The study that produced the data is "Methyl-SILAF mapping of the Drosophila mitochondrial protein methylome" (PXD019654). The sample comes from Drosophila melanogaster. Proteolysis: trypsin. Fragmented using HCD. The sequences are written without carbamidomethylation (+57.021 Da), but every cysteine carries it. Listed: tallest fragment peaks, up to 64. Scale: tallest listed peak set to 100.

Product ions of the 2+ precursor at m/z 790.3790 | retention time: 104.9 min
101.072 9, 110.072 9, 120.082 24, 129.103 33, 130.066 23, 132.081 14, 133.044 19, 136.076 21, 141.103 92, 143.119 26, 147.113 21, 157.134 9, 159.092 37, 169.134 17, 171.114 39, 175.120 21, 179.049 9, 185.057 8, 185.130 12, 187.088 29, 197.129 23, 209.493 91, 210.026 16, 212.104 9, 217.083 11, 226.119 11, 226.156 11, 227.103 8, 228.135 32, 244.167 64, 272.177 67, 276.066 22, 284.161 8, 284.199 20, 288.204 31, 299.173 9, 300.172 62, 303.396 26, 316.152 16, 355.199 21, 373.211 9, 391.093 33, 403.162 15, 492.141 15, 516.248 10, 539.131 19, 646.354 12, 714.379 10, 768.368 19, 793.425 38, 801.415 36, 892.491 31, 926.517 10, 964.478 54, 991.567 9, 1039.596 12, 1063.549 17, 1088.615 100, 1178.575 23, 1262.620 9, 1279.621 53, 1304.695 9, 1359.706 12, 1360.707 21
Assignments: y1+ at 175.120 | y2+ at 288.204 | y5+ at 646.354 | y6+ at 793.425 | y7+ at 892.491 | y8+ at 991.567 | y9+ at 1088.615 | y11+ at 1304.695 | b2+ at 276.066 | b3+ at 391.093 | b4+ at 492.141 | a1+ at 133.044 | immonium Q at 101.072 | immonium F at 120.082
Sequence: CDDTPVVFTEQLR [confident, 99%]
Modifications: only the fixed ones | Molecular formula: C67H106N18O24S | Calculated mass: 1578.7348 Da | Error: +5.5 ppm | Backbone bonds with an ion: 9 of 12 | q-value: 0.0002 | Neutral mass: 1578.743 Da | Order not shown by the fragments: C1-D2, T9-Q11